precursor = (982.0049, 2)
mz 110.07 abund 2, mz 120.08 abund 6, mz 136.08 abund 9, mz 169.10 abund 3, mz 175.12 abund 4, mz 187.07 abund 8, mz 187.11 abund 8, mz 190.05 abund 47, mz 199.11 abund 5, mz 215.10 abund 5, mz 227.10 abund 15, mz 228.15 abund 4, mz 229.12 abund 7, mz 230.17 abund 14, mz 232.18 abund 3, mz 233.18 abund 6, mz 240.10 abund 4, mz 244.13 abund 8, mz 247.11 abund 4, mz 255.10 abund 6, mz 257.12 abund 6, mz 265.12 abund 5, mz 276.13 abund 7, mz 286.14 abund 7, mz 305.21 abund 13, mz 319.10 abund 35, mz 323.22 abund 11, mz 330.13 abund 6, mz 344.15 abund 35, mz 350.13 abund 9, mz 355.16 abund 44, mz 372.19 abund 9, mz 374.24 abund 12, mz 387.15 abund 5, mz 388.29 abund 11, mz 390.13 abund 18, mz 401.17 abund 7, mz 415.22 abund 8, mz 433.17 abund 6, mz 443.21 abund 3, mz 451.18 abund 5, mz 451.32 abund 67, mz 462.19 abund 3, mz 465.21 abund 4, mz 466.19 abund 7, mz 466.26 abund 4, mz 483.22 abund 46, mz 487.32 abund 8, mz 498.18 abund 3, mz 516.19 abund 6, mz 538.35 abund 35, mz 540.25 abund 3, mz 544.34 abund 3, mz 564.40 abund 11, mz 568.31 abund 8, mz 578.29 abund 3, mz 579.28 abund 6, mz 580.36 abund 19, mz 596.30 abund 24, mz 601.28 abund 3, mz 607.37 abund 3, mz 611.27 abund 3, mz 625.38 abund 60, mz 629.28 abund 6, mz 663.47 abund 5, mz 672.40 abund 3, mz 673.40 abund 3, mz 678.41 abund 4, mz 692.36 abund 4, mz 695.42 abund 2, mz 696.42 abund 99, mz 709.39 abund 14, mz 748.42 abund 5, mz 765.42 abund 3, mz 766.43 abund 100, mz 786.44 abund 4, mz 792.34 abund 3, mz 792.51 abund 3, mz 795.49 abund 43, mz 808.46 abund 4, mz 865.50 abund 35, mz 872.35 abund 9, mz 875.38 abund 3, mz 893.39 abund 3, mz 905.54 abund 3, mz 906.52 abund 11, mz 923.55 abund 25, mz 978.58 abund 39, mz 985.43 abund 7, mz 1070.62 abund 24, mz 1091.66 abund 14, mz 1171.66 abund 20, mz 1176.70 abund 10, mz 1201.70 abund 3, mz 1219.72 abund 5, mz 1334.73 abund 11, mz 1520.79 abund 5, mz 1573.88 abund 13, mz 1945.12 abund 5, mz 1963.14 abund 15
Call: LDDVGEYTFQVASSK(+304.21)
ID confidence: firm
Competing matches: nothing close
Modified residues: a TMTpro tag on K15 | Elemental formula: C81[13C]7H136N18[15N]2O30 | Calculated monoisotopic mass: 1961.9907 Da | Intensity explained: 42% | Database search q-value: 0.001 | Protein's organism: Python bivittatus | Observed mass: 1961.995 Da
Assigned peaks:
y1 451.32
y2 538.35
y3 625.38
y4 696.42
y5 795.49
y6 923.55
y7 1070.62
y8 1171.66
y9 1334.73
y11 1520.79
b2 229.12
b3 344.15
b4 443.21
b6 629.28
b7 792.34
b8 893.39
y3-18 607.37
y4-18 678.41
y6-18 905.54
y6-17 906.52
b6-18 611.27
b8-18 875.38
a4 415.22
a6 601.28
VGE internal 286.14
DDV internal 330.13
GEY internal 350.13
DDVG internal 387.15
DVGE internal 401.17
GEYT internal 451.18
YTFQ internal 540.25
immonium F 120.08
immonium Y 136.08
tag ion 305.21

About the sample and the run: The sample analysed here came from Python bivittatus. Conditions of this sample: material: heart ventricle tissue; mixed: pooled feeding timepoints (TMT multiplex). Digest: trypsin. Data acquired on Q Exactive HF-X. Where isotope peaks gave a fragment's charge, it was converted to its singly charged m/z.